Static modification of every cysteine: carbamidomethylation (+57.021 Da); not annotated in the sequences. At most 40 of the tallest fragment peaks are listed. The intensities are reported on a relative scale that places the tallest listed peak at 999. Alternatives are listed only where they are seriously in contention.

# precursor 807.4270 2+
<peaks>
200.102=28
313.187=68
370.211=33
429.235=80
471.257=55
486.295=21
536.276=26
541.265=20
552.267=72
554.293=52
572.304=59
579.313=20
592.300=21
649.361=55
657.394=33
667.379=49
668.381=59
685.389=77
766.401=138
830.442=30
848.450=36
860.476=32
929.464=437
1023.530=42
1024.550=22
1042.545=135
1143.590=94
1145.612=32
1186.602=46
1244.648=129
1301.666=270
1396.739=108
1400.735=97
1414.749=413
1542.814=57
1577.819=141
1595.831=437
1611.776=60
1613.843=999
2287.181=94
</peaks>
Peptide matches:
  AQLGTTIYK[+86.0368]EFEK (prob. 90%)
Calculated mass: 1612.8348 Da; Error: +2.9 ppm; Explained intensity: 72%; Backbone bonds with an ion: 9 of 12; Protein's organism: Mus musculus; Order not fixed by the main ion series: E10-K13
Assignments:
b2 200.102
b3 313.187
b4 370.211
b5 471.257
y4 552.267
b6-H2O 554.293
b6 572.304
a7 657.394
b7-H2O 667.379
b7 685.389
y5 766.401
b8-H2O 830.442
b8 848.450
y6 929.464
y7 1042.545
y8 1143.590
y9 1244.648
y10 1301.666
y11-H2O 1396.739
y11 1414.749
y12 1542.814
parent 1613.843

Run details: In terms of species, the sample is from Mus musculus. Conditions of this sample: material: kidney. The protease here was trypsin. MS used: timsTOF Pro. Multiply charged fragments may be listed at their singly charged m/z, since the data were charge-deconvoluted.